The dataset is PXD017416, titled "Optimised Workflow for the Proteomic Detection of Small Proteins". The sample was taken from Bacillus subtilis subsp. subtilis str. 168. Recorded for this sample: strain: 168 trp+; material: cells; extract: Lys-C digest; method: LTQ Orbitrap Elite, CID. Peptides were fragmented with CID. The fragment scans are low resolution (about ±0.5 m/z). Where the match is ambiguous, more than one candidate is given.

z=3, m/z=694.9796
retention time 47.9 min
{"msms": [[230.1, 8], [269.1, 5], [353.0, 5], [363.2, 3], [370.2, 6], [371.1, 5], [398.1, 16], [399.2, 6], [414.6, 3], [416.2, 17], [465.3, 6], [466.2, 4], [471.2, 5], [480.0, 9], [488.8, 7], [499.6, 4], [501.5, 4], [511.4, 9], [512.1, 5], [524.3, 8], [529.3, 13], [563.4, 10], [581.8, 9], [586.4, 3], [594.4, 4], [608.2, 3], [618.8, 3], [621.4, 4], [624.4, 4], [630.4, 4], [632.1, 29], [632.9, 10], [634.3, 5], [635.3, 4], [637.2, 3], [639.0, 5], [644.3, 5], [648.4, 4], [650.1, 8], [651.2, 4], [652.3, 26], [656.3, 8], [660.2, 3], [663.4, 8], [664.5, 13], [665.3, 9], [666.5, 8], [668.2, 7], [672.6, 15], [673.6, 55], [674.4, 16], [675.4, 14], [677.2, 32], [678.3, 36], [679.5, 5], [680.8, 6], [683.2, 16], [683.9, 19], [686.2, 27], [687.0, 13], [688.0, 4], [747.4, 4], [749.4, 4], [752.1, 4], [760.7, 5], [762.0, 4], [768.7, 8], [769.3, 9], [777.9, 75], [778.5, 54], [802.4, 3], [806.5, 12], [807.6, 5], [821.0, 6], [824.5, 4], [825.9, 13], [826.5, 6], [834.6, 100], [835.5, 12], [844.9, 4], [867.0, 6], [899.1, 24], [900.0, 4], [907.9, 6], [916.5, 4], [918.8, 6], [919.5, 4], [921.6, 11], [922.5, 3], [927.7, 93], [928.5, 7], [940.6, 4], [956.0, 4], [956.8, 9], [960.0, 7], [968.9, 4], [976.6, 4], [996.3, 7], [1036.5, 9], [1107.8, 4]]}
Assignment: [+57.0215]-DGGELYQRADDNEETVSK
Match probability: 0.70
Alternative assignments: D[+57.0215]GGELYQRADDNEETVSK (0.10)
Protein: Adenylate kinase (adk, P16304)
Residues: 153-170
Protein's organism: Bacillus subtilis
Marked peaks (top candidate):
563.4	y5
806.5	y7
921.6	y8
1036.5	y9
777.9	y13²⁺
834.6	y14²⁺
899.1	y15²⁺
927.7	y16²⁺
230.1	b2
416.2	b4
529.3	b5
976.6	b8
524.3	b9²⁺
581.8	b10²⁺
398.1	b4-H2O
511.4	b5-H2O
399.2	b4-H2O+i
807.6	y7+i
922.5	y8+i